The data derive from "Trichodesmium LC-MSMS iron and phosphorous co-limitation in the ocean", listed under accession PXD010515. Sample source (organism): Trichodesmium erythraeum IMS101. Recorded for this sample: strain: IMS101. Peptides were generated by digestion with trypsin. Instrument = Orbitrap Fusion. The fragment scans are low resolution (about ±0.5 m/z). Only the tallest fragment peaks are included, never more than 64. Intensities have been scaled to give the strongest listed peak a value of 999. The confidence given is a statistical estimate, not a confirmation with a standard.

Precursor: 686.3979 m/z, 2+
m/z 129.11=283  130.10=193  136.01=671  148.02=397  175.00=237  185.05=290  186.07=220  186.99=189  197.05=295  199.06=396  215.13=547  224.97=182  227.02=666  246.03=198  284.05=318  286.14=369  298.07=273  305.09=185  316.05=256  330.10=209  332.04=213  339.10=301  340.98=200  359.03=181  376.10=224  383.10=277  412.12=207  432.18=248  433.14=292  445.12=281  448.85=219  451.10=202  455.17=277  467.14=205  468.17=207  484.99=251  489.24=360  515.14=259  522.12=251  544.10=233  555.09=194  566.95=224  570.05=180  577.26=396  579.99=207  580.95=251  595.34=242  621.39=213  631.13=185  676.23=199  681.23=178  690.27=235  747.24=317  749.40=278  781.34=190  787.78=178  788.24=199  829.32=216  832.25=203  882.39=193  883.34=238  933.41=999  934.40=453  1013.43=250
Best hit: VLPEPSLFLTQK
Match probability: 90%
Chemical formula: C65H106N14O18
Calculated mass: 1370.7810 Da
Precursor mass error: +0.2 ppm
Share of listed intensity explained: 18%
Backbone bonds with an ion: 4 of 11
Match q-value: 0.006
From protein: histidine kinase (Tery_0203, Q119Y2)
Observed mass: 1370.781 Da
Order taken from the database: V1-E4, P5-S6, L7-F8, T10-K12
Peak annotations:
m/z 129.11: y1-18
m/z 185.05: a2
m/z 376.10: y3
m/z 489.24: y4
m/z 749.40: y6
m/z 883.34: b8
m/z 933.41: y8
m/z 934.40: y8+i